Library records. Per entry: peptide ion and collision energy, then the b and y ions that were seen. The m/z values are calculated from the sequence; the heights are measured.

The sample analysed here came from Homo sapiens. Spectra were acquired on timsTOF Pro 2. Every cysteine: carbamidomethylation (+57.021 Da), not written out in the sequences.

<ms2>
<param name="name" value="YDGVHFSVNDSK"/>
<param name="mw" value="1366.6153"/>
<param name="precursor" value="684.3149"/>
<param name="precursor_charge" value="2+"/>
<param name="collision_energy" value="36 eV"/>
<mz>234.14 279.10 336.12 435.19 463.21 562.28 572.25 649.32 719.31 796.38 806.35 905.42 933.44 1089.53 1134.49 1221.52</mz>
<RelativeIntensity>100 80 68 74 71 70 50 69 84 95 66 74 63 35 14 64</RelativeIntensity>
<ion>"y2" "b2" "b3" "b4" "y4" "y5" "b5" "y6" "b6" "y7" "b7" "b8" "y8" "y10" "b10" "b11"</ion>
</ms2>

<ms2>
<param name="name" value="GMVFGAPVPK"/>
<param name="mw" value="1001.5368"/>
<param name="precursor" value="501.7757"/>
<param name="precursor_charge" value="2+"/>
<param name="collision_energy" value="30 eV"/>
<mz>244.17 440.29 511.32 568.35 715.41 759.39 814.48</mz>
<RelativeIntensity>16 41 17 100 95 21 77</RelativeIntensity>
<ion>"y2" "y4" "y5" "y6" "y7" "b8" "y8"</ion>
</ms2>

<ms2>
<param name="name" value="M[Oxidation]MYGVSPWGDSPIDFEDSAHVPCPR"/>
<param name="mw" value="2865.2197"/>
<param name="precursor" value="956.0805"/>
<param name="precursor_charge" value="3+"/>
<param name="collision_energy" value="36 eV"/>
<mz>279.08 432.20 442.15 499.17 519.74 529.26 598.24 628.32 657.80 685.27 715.31 765.38 820.38 863.90 968.40 1025.42 1042.96 1091.49 1135.00 1169.49 1213.05 1294.58 1314.59 1552.64</mz>
<RelativeIntensity>85 50 52 71 100 73 85 59 24 53 64 41 63 65 35 45 43 59 47 64 96 71 48 54</RelativeIntensity>
<ion>"b2" "y3" "b3" "b4" "y9 2+" "y4" "b5" "y5" "y11 2+" "b6" "y12 2+" "y6" "y14 2+" "y15 2+" "b8" "b9" "y18 2+" "y19 2+" "y20 2+" "b21 2+" "y22 2+" "y23 2+" "y11" "b14"</ion>
</ms2>

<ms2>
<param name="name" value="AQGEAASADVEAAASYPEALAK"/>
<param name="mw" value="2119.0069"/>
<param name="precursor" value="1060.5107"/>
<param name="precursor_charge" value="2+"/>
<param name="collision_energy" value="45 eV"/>
<mz>528.24 628.37 791.43 949.50 1100.49</mz>
<RelativeIntensity>78 84 91 100 41</RelativeIntensity>
<ion>"b6" "y6" "y7" "y9" "b12"</ion>
</ms2>

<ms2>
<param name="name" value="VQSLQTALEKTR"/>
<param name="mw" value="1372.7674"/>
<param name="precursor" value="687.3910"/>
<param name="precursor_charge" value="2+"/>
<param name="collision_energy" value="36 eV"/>
<mz>315.17 428.25 657.36 818.47 946.53 970.52 1059.62 1199.66</mz>
<RelativeIntensity>100 60 62 46 97 44 40 62</RelativeIntensity>
<ion>"b3" "b4" "b6" "y7" "y8" "b9" "y9" "b11"</ion>
</ms2>

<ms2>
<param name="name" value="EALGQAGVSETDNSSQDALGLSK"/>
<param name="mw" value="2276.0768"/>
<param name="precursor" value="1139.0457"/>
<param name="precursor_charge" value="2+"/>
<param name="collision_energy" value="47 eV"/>
<mz>499.25 517.33 570.29 588.37 627.31 726.38 942.45 1005.52 1234.59 1272.57</mz>
<RelativeIntensity>100 79 39 100 73 67 20 74 55 72</RelativeIntensity>
<ion>"b5" "y5" "b6" "y6" "b7" "b8" "b10" "y10" "y12" "b13"</ion>
</ms2>

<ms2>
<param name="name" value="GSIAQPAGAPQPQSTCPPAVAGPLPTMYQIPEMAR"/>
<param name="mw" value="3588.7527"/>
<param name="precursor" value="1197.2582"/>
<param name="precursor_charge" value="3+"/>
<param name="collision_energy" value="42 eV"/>
<mz>258.14 329.18 457.24 603.29 625.33 668.82 682.35 716.38 725.37 753.39 773.89 802.40 844.43 850.44 978.50 1007.50 1020.03 1075.55 1100.04 1203.61 1336.64 1419.19 1551.72 1567.27 1674.83</mz>
<RelativeIntensity>42 39 100 62 19 25 37 24 29 78 49 36 34 14 22 31 38 33 32 19 26 19 25 7 23</RelativeIntensity>
<ion>"b3" "b4" "b5" "y5" "b7" "y11 2+" "b8" "y6" "y12 2+" "b9" "y13 2+" "y14 2+" "y7" "b10" "b11" "y8" "y19 2+" "b12" "y20 2+" "b13" "y11" "y26 2+" "b16" "y30 2+" "y15"</ion>
</ms2>